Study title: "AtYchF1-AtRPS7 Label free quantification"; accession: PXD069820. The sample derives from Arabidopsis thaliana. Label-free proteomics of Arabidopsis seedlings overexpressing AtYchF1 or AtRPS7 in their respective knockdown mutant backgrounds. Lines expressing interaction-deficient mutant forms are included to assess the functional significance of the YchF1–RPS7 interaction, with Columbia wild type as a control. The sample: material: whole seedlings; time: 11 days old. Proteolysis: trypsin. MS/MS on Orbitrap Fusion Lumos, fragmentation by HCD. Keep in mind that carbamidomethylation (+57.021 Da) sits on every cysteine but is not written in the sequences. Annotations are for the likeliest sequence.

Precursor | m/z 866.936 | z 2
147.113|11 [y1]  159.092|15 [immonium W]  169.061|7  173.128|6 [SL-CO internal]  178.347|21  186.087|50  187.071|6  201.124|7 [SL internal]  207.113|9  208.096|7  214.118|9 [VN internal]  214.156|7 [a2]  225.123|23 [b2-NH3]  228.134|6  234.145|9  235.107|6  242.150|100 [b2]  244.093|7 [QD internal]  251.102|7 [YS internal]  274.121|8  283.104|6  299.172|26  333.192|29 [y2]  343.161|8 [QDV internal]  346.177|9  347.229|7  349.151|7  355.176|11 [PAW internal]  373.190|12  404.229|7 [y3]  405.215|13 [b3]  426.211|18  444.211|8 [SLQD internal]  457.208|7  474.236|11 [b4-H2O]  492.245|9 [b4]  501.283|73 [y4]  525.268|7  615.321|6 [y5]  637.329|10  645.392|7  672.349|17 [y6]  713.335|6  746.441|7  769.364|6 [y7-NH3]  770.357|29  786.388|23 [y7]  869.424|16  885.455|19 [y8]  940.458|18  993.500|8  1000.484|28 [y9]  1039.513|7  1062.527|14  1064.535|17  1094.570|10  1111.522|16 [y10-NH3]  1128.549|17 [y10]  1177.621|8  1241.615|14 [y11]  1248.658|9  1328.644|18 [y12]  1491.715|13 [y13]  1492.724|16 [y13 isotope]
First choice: LQYSLQDVNGNPAWK [very strong]
Explained intensity: 58%
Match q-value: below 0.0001
Measured neutral mass: 1731.857 Da
Residues whose order the peaks leave open: L1-Q2